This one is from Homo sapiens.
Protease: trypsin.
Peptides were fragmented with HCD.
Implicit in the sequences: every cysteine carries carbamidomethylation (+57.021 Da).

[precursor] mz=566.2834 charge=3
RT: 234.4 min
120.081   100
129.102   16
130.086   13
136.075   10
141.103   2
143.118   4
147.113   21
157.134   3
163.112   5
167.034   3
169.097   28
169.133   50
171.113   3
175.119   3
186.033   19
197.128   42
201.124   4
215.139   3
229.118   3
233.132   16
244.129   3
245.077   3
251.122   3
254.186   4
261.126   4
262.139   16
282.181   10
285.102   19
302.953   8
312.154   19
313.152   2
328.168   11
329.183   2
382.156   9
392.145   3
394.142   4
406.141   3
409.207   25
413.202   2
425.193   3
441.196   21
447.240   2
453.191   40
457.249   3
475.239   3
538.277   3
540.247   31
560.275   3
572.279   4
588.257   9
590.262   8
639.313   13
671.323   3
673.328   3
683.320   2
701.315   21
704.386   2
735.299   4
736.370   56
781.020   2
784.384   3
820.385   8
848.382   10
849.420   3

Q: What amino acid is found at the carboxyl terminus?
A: Residue: lysine (K).

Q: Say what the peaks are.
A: 147.113: y1 | 262.139: y2 | 409.207: y3 | 540.247: y4 | 639.313: y5 | 736.370: y6 | 261.126: b2 | 457.249: b4 | 572.279: b5 | 701.315: b6 | 848.382: b7 | 129.102: y1-H2O | 130.086: y1-NH3 | 244.129: y2-H2O | 197.128: b2-CH4SO | 784.384: b7-CH4SO | 233.132: a2 | 820.385: a7 | 560.275: parent-H2O+++ | 245.077: int. DE | 312.154: int. PVD | 328.168: int. PVM | 392.145: int. DEF | 394.142: int. MFD | 441.196: int. PVDE | 475.239: int. PVMF | 590.262: int. PVMFD | 120.081: immonium F

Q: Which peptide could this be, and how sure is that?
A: M[+15.9949]LPVDEFLPVMFDK
Estimated confidence: 99%

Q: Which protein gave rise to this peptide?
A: Procollagen galactosyltransferase 1 (COLGALT1, Q8NBJ5), residues 518 to 531.

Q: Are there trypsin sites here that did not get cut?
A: No site was missed.

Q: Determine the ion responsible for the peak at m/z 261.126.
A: The peak at m/z 261.126 is assigned to b2, which represents the first 2 residues (ML), charge 1+.